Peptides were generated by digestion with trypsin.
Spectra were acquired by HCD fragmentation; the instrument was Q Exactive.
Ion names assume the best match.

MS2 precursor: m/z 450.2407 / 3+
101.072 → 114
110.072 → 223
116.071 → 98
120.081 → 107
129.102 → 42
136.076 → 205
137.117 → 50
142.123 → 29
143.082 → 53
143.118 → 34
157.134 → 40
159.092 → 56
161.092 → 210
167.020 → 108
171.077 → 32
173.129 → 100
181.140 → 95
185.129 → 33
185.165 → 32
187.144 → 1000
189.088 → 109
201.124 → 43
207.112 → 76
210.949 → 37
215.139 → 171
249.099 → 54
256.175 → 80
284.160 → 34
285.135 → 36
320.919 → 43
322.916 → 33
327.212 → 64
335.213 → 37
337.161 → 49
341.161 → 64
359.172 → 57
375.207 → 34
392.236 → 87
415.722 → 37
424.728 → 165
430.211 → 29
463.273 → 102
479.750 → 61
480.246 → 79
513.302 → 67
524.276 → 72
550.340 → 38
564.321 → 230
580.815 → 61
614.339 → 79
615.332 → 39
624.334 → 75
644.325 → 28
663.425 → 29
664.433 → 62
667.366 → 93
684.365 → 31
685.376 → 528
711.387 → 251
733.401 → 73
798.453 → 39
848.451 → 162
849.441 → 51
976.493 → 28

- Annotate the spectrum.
  y1 +R[Label:13C(6)] at 181.14, y3 +PG at 335.21, y4 +G at 392.24, y5 +A at 463.27, y6 +T at 564.32, y7 +F at 711.39, y8 +H at 848.45, y8 2+ at 424.73, y10 2+ +AQ at 524.28, y11 2+ +L at 580.82, y12 2+ +S at 624.33, b2 +TS at 189.09, y4-NH3 at 375.21, y8-H2O 2+ at 415.72, y9-H2O 2+ at 479.75, y9-NH3 2+ at 480.25, y12-H2O 2+ at 615.33, b2-H2O at 171.08, b3-H2O at 284.16, a2 at 161.09, AQH internal at 337.16, Imm-Q at 101.07, Imm-H at 110.07, Imm-F at 120.08

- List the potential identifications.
  TSLAQHFTAGPGR[Label:13C(6)] (0.99)

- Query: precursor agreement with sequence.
  Theoretical m/z = 450.2403, thus error = +0.9 ppm.

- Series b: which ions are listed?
  b2.